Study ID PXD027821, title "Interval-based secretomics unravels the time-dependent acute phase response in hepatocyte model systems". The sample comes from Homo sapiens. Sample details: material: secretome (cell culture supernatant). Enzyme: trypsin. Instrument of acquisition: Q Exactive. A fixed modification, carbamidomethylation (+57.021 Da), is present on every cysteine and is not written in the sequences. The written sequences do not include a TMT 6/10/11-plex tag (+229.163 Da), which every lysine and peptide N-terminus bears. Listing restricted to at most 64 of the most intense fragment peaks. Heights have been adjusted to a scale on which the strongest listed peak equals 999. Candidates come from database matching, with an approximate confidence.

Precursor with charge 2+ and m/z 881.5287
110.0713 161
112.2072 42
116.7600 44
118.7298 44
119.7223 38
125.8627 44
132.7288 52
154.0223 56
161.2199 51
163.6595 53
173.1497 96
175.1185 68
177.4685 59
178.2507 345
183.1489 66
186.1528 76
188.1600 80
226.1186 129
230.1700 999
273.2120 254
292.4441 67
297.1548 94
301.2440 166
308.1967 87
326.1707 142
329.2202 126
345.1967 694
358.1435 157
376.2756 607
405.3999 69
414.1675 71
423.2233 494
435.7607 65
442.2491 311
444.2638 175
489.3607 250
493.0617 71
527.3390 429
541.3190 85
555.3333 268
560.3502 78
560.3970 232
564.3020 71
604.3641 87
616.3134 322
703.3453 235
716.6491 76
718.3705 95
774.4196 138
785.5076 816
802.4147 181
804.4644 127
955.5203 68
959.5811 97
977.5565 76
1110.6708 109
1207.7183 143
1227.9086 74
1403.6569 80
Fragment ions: y1 at 376.2756 | y2 at 489.3607 | y3 at 560.3970 | y5 at 785.5076 | y8 at 1110.6708 | y9 at 1207.7183 | y9++ at 604.3641 | b1 at 345.1967 | b2 at 442.2491 | b3 at 555.3333 | b7 at 977.5565 | a3 at 527.3390 | internal PQA at 297.1548 | internal PLP at 308.1967 | internal PLD at 326.1707 | internal PPLD at 423.2233 | intact tag at 230.1700
Possible peptides:
1) DPLPPLDPQAIK: 99%
Mass error: -0.8 ppm
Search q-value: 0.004
Source protein: Stalled ribosome sensor GCN1 (GCN1, Q92616)
Protein's organism: Homo sapiens
Residues the ladder does not order: P5-D7, P8-Q9